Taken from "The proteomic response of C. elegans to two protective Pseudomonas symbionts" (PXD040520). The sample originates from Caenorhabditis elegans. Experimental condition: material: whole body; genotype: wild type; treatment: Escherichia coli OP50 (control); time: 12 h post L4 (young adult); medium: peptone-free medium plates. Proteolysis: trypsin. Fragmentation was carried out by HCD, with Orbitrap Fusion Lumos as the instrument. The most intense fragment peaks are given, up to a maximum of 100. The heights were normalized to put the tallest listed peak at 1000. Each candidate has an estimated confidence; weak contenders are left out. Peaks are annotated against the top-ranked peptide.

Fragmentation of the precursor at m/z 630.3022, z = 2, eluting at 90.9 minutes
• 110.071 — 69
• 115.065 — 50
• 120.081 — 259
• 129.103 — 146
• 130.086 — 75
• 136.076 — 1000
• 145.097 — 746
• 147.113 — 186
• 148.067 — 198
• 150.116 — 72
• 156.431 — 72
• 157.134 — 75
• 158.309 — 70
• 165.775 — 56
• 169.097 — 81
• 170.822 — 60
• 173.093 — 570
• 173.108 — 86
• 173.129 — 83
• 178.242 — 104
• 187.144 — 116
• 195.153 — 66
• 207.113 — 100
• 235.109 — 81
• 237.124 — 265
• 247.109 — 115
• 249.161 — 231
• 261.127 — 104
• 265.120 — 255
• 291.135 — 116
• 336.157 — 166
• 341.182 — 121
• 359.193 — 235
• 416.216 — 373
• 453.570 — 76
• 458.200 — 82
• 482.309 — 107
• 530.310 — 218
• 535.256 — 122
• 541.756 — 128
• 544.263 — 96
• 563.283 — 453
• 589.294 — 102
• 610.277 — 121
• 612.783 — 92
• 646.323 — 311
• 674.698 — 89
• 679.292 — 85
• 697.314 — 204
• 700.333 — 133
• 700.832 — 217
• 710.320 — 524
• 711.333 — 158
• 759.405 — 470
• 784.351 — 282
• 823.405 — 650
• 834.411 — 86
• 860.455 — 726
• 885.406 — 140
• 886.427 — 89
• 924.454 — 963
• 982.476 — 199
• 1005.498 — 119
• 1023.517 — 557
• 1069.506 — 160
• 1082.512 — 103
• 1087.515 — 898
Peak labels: 147.113 y1, 359.193 y3, 416.216 y4, 563.283 y5, 710.320 y6, 823.405 y7, 924.454 y8, 1087.515 y9, 544.263 y9^2+, 173.093 b2, 336.157 b3, 129.103 y1-H2O, 130.086 y1-NH3, 341.182 y3-H2O, 646.323 y6-CH4SO, 759.405 y7-CH4SO, 860.455 y8-CH4SO, 1023.517 y9-CH4SO, 1069.506 y9-H2O, 535.256 y9-H2O^2+, 145.097 a2, 207.113 internal-AY-CO, 235.109 internal-AY, 237.124 internal-YT-CO, 247.109 internal-YT-H2O, 261.127 internal-IM(+15.99), 265.120 internal-YT, 120.081 immonium F, 136.076 immonium Y
Sequence: TAYTIM(+15.99)FGPDK (0.99)
Mods: oxidation on M6
Chemical formula: C57H86N12O18S
Theoretical neutral mass: 1258.5904 Da
Error: -0.4 ppm
Explained intensity: 71%
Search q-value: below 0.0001
Protein match: Calnexin (cnx-1, P34652)
Precursor neutral mass: 1258.590 Da